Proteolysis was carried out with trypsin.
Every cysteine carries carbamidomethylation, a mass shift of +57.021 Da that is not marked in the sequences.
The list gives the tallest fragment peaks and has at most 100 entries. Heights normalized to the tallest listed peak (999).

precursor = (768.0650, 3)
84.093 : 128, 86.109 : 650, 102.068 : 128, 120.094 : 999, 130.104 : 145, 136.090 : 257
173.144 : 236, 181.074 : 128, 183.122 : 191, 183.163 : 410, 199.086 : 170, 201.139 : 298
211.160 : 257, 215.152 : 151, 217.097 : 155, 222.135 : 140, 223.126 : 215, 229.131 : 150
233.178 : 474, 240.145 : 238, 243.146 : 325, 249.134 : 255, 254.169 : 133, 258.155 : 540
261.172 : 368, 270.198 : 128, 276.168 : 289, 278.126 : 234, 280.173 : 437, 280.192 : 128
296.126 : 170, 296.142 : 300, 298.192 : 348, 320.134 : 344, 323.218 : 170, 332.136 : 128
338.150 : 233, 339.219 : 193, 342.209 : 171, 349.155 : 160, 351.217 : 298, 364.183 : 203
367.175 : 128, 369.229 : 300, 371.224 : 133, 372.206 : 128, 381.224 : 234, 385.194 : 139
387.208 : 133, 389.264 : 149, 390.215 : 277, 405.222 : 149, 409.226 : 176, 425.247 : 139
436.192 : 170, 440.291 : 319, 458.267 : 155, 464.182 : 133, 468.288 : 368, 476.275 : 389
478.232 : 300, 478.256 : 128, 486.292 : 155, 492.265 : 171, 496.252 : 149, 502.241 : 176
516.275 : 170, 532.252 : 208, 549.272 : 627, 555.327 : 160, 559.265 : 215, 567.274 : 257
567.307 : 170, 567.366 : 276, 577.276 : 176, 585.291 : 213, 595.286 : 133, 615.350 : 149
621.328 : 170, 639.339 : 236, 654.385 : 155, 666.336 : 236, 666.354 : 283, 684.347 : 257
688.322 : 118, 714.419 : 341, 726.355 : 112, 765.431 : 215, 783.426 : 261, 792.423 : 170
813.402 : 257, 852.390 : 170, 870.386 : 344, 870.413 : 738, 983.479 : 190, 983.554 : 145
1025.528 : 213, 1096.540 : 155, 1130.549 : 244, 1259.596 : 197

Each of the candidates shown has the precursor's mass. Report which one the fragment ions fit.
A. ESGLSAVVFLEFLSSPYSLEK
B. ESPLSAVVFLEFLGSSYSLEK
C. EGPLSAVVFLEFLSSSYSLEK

The answer is ESPLSAVVFLEFLGSSYSLEK, option B. How many b and y ions does each candidate match? 2 for A, 12 for B and 4 for C.

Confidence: confident
Peak labels: 296.126 b3-H2O | 364.183 int YSL | 371.224 y3-H2O | 372.206 y3-NH3 | 458.267 y4-H2O | 476.275 y4 | 492.265 y9 2+ | 496.252 b5-H2O | 567.274 b6-H2O | 585.291 b6 | 621.328 y5-H2O | 639.339 y5 | 666.354 b7-H2O | 684.347 b7 | 726.355 y6 | 765.431 b8-H2O | 783.426 b8 | 813.402 y7 | 852.390 y8-H2O | 870.413 y8 | 983.479 y9 | 1025.528 b10-H2O | 1130.549 y10 | 1259.596 y11